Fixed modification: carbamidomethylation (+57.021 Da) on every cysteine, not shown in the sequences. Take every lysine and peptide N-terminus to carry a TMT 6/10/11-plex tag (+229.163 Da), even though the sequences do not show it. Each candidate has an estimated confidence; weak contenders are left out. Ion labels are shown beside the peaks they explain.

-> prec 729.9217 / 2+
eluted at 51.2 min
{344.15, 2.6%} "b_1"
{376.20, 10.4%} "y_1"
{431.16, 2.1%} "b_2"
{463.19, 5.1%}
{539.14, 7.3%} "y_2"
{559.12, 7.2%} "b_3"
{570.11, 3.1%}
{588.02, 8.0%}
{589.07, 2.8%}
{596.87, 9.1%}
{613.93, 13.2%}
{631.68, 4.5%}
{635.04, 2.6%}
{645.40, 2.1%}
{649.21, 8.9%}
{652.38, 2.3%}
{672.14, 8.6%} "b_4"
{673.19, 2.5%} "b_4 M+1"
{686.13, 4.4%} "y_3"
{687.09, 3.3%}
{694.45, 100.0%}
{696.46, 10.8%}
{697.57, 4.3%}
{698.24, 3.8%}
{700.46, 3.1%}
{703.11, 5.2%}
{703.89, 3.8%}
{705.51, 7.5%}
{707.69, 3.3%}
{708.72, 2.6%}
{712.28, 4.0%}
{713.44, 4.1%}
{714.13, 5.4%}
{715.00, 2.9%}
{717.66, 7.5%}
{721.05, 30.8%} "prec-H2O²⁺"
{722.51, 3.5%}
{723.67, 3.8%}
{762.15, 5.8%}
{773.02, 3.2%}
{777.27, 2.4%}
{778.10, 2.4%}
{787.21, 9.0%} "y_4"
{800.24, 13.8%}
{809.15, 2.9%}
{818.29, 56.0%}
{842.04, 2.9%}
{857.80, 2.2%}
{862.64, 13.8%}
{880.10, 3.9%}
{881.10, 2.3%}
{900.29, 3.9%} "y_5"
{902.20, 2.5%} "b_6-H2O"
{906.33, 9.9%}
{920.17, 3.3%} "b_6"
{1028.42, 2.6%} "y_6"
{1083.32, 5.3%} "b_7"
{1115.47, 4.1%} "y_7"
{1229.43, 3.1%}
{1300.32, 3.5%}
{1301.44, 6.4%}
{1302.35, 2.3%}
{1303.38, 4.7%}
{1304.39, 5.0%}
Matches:
1. NSQLTFYK | near certain
Modifications: only the fixed ones | Calculated mass: 1457.8284 Da | Precursor mass error: +0.3 ppm | Precursor neutral mass: 1457.829 Da | Residues whose order the peaks leave open: none

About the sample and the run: The specimen is from Mus musculus. Digestion enzyme: trypsin. The method of fragmentation was CID. Low-resolution MS/MS; allow 0.5 m/z on fragment masses.